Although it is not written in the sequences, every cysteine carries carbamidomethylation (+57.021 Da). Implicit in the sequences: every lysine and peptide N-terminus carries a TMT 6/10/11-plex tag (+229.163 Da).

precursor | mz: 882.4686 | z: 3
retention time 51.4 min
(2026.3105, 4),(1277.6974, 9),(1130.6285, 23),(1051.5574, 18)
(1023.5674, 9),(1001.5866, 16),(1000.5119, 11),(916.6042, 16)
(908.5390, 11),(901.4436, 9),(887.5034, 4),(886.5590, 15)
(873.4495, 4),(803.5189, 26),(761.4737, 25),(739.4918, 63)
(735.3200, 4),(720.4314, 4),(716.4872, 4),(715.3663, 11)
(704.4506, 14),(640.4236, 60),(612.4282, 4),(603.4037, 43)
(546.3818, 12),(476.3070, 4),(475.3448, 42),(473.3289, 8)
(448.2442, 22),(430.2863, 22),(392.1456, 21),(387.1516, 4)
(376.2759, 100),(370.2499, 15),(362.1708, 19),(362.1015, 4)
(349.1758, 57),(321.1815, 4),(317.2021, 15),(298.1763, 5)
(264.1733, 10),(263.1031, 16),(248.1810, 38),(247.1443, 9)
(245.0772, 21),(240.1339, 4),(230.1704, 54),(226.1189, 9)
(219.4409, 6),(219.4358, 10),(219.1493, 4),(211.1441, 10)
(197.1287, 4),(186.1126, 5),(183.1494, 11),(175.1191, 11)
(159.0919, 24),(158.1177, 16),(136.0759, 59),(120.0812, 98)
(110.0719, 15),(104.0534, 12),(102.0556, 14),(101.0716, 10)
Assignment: SLPIVFDEFVDMDFGTGAVK
Certainty: 0.99
Explained intensity: 63%
Backbone bonds with an ion: 16 of 19
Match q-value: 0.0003
Protein match: Valine--tRNA ligase (VARS1, P26640)
Protein's organism: Homo sapiens
Precursor neutral mass: 2644.384 Da
Residues whose order the peaks leave open: P3-I4, V10-M12
Assignments: immonium E (102.0556), immonium M (104.0534), immonium F (120.0812), internal-LP-CO (183.1494), internal-LP (211.1441), internal-VF-CO (219.1493), whole tag (230.1704), internal-DE (245.0772), internal-VF (247.1443), internal-FD (263.1031), b1 (317.2021), internal-DMD (362.1015), internal-VFD (362.1708), y1 (376.2759), internal-FDE (392.1456), b2 (430.2863), y2 (475.3448), y3 (546.3818), y4 (603.4037), a4 (612.4282), b4 (640.4236), y5 (704.4506), b5 (739.4918), y6 (761.4737), b6 (886.5590), y7 (908.5390), b7 (1001.5866), y8 (1023.5674), b8 (1130.6285), b9 (1277.6974)

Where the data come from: Material from Homo sapiens was analysed. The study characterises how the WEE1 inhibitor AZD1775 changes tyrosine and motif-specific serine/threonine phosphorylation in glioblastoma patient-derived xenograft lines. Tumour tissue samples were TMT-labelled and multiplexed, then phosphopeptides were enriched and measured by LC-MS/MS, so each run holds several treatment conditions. Protease for the digest: trypsin. Fragmentation: HCD.